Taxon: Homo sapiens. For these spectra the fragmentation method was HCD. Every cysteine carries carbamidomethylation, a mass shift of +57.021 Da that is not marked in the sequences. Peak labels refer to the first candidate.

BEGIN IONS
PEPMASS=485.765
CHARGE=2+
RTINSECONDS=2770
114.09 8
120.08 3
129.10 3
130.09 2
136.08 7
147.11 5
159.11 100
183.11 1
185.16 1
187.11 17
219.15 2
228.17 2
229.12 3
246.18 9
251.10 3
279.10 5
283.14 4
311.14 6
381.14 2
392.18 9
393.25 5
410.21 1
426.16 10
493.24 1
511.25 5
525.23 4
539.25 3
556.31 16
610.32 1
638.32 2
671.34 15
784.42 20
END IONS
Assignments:
ion	m/z
a2	159.11
y6	784.42
b2	187.11
y4	556.31
y5	671.34
internal DYF	426.16
internal IDY	392.18
y2	246.18
imm Y	136.08
internal YF	311.14
internal DY	279.10
y3	393.25
y1	147.11
internal YF-CO	283.14
internal DYFV	525.23
internal IDYF	539.25
internal DY-CO	251.10
y1-H2O	129.10
internal ID	229.12
imm F	120.08
y1-NH3	130.09
y2-H2O	228.17
internal YFV	410.21
Assignment: SVIDYFVK
Chance of being right: 99%
Alternatives: none in contention
Modified residues: none | Share of listed intensity explained: 92% | Bonds covered: 6 of 7